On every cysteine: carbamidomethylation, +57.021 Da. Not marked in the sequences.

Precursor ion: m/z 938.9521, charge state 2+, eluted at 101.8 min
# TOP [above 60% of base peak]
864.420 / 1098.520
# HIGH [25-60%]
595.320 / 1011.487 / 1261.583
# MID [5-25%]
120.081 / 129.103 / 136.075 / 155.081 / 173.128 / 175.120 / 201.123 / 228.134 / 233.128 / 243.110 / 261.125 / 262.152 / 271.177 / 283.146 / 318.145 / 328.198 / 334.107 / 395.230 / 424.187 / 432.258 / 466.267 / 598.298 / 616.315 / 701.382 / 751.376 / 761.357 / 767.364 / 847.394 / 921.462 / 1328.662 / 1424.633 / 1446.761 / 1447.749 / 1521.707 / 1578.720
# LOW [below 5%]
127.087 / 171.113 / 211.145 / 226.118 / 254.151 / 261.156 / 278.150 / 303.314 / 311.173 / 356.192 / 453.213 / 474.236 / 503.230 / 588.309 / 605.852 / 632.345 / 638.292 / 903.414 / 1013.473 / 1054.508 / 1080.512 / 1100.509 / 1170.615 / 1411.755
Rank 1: LGGAGPYYSFPGDYGISR
Posterior probability: 0.99
Matched intensity: 76%
Precursor neutral mass: 1875.890 Da
Fragment ions:
175.120 → y1
262.152 → y2
432.258 → y4
595.320 → y5
767.364 → y7
864.420 → y8
1011.487 → y9
1098.520 → y10
1261.583 → y11
1424.633 → y12
1521.707 → y13
761.357 → y13^2
1578.720 → y14
171.113 → b2
228.134 → b3
356.192 → b5
1013.473 → b10
847.394 → y8-NH3
1080.512 → y10-H2O
598.298 → b7-H2O
328.198 → a5
127.087 → int. GP-CO
155.081 → int. GP
173.128 → int. IS-CO
201.123 → int. IS
226.118 → int. AGP
233.128 → int. PY-CO
243.110 → int. GGAG
261.125 → int. PY
318.145 → int. GPY
424.187 → int. PYY
120.081 → F immonium
136.075 → Y immonium

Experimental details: Digestion enzyme: trypsin. Fragmentation type: HCD.